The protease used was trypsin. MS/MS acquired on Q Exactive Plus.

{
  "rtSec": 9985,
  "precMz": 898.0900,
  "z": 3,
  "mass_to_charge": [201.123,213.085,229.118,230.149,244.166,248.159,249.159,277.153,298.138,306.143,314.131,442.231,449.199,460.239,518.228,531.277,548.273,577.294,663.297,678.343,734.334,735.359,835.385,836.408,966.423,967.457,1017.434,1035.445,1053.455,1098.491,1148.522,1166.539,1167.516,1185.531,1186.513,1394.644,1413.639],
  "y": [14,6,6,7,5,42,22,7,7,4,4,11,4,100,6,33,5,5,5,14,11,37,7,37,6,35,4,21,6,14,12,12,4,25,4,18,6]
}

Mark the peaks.
| m/z | ion |
|---|---|
| 248.159 | y2+ |
| 460.239 | y4+ |
| 531.277 | y5+ |
| 678.343 | y6+ |
| 735.359 | y7+ |
| 836.408 | y8+ |
| 967.457 | y9+ |
| 1098.491 | y10+ |
| 1185.531 | y11+ |
| 1413.639 | y13+ |
| 277.153 | b2+ |
| 449.199 | b4+ |
| 548.273 | b5+ |
| 663.297 | b6+ |
| 734.334 | b7+ |
| 835.385 | b8+ |
| 966.423 | b9+ |
| 1053.455 | b10+ |
| 1166.539 | b11+ |
| 1394.644 | b13+ |
| 230.149 | y2-H2O+ |
| 442.231 | y4-H2O+ |
| 1167.516 | y11-H2O+ |
| 1035.445 | b10-H2O+ |
| 1148.522 | b11-H2O+ |
| 249.159 | a2+ |
| 201.123 | internal SI |
| 213.085 | internal PD |
| 229.118 | internal LD |
| 306.143 | internal TGF |
| 314.131 | internal PDT |

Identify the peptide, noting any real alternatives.
YLGDVDATMSILDISMMTGFAPDTK [0.99]

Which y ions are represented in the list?
y2, y4, y5, y6, y7, y8, y9, y10, y11 and y13.

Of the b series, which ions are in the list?
b2, b4, b5, b6, b7, b8, b9, b10, b11 and b13.